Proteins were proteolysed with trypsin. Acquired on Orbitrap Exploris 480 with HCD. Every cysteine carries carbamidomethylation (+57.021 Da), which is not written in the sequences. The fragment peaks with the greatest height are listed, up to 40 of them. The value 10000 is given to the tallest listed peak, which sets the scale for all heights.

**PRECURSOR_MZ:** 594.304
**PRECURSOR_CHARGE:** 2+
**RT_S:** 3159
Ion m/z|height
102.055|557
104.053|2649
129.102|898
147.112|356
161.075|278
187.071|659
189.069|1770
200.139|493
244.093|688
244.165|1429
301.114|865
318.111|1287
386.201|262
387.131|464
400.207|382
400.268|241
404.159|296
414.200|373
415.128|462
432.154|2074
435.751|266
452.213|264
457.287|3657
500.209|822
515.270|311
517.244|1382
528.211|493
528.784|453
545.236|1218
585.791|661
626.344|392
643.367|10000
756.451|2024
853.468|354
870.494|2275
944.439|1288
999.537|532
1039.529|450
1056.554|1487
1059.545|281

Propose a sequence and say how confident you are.
MGENIWGRPK
Conf.: 99%
Next best: none

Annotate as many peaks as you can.
102.055 → imm. E
104.053 → imm. M
129.102 → y1-H2O
147.112 → y1
161.075 → a2
187.071 → int GE
189.069 → b2
244.093 → int EN
244.165 → y2
301.114 → int GEN
318.111 → b3
400.207 → int WGR
400.268 → y3
404.159 → a4
414.200 → int GENI
415.128 → b4-NH3
432.154 → b4
435.751 → y7++
457.287 → y4
517.244 → a5
528.211 → b5-NH3
528.784 → y9++
545.236 → b5
585.791 → parent-NH3++
626.344 → y5-NH3
643.367 → y5
756.451 → y6
853.468 → y7-NH3
870.494 → y7
944.439 → b8
999.537 → y8
1039.529 → y9-NH3
1056.554 → y9

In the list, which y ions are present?
y1, y2, y3, y4, y5, y6, y7, y8 and y9.